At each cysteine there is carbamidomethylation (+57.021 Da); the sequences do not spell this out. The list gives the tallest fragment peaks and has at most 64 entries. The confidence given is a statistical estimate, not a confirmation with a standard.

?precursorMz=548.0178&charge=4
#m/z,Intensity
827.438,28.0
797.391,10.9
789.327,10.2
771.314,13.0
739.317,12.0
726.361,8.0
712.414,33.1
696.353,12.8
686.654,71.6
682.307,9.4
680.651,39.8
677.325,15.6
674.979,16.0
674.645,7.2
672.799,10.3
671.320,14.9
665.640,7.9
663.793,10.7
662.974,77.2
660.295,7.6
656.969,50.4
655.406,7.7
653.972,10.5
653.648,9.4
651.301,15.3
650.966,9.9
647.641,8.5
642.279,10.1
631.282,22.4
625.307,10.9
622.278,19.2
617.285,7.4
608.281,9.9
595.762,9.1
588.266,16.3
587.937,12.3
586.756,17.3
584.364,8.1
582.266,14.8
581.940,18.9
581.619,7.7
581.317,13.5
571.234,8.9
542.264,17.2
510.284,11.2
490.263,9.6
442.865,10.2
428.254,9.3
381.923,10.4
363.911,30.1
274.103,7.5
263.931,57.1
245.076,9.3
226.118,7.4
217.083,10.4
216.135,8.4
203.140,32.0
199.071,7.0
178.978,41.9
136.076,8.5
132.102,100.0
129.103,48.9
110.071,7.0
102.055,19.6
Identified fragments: a(1) = 102.06; y(1) = 132.10; y(2) = 203.14; internal SK = 216.14; a(2) = 217.08; internal PQ = 226.12; b(2) = 245.08; internal SGE = 274.10; y(4) = 428.25; b(5)-H2O = 571.23; b(11)-H2O++ = 586.76; b(17)+++ = 587.94; b(11)++ = 595.76; b(12)-H2O++ = 622.28; b(12)++ = 631.28; b(6)-H2O = 642.28; b(6) = 660.30; b(19)+++ = 662.97; b(13)-H2O++ = 672.80; b(20)+++ = 686.65; y(7) = 712.41; b(14)++ = 739.32; b(7)-H2O = 771.31; b(7) = 789.33; y(8) = 827.44
Rank 1: EDSKEAEKSGEATDGARPQAL (firm, 99%)
Modified residues: none
Formula: C88H145N27O38
Calculated mass: 2188.0244 Da
Mass error: +8.1 ppm
Share of listed intensity explained: 47%
Protein match: Chromogranin-A (CHGA, P10645)
Species: Homo sapiens
Neutral mass: 2188.042 Da
Stretches of unproven order: E1-D2, S3-A6, K8-E11, G15-R17, P18-Q19

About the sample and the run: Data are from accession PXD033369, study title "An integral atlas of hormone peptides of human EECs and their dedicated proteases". Species: Homo sapiens. Experimental condition: genotype: wild type. Undigested sample; no protease applied. The experiment used Orbitrap Exploris 480 as its mass spectrometer.